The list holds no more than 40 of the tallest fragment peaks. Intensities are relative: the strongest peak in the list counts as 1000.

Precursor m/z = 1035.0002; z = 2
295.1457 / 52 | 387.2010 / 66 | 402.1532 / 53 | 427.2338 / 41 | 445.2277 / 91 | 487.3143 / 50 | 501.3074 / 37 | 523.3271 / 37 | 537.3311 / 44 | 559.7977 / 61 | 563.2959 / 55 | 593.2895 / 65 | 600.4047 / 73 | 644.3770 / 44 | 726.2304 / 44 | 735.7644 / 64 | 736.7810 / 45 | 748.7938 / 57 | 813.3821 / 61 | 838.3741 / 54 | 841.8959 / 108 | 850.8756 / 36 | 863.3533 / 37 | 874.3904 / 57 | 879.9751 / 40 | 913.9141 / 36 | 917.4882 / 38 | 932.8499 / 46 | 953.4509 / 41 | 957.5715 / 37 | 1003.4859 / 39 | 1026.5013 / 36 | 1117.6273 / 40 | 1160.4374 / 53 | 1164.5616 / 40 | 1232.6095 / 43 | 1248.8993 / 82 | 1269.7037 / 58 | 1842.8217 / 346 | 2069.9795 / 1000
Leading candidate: LIC[+57.0215]GFMDDC[+57.0215]KNDINLLK
Posterior probability: 90%
Modified residues: carbamidomethylation on C3 and carbamidomethylation on C9 | Molecular formula: C88H145N23O28S3 | Theoretical neutral mass: 2067.9792 Da | Matched intensity: 25% | Backbone bonds with an ion: 7 of 16 | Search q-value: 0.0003 | Source protein: Golgi apparatus protein 1 (Glg1, Q61543) | Protein positions: 229-245 | Species: Mus musculus | Observed mass: 2067.986 Da
Annotation:
295.1457 / 52 "?" | 387.2010 / 66 "b_3" | 402.1532 / 53 "?" | 427.2338 / 41 "?" | 445.2277 / 91 "?" | 487.3143 / 50 "y_4" | 501.3074 / 37 "?" | 523.3271 / 37 "?" | 537.3311 / 44 "?" | 559.7977 / 61 "?" | 563.2959 / 55 "?" | 593.2895 / 65 "?" | 600.4047 / 73 "y_5" | 644.3770 / 44 "?" | 726.2304 / 44 "?" | 735.7644 / 64 "?" | 736.7810 / 45 "?" | 748.7938 / 57 "?" | 813.3821 / 61 "y_13^2+" | 838.3741 / 54 "?" | 841.8959 / 108 "y_14^2+" | 850.8756 / 36 "?" | 863.3533 / 37 "?" | 874.3904 / 57 "?" | 879.9751 / 40 "?" | 913.9141 / 36 "?" | 917.4882 / 38 "?" | 932.8499 / 46 "?" | 953.4509 / 41 "?" | 957.5715 / 37 "y_8" | 1003.4859 / 39 "?" | 1026.5013 / 36 "p-NH3^2+" | 1117.6273 / 40 "?" | 1160.4374 / 53 "?" | 1164.5616 / 40 "?" | 1232.6095 / 43 "y_10" | 1248.8993 / 82 "?" | 1269.7037 / 58 "?" | 1842.8217 / 346 "y_15" | 2069.9795 / 1000 "?"

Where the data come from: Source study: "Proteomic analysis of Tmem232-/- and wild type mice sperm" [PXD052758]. The specimen is from Mus musculus. Experimental condition: material: sperm from caudal epididymis; time: 8 weeks old; multiplexed genotypes: Tmem232 knockout and wild type. Protease used: trypsin. Data were collected on timsTOF Pro. Note that fragments of known charge are reported as if singly charged.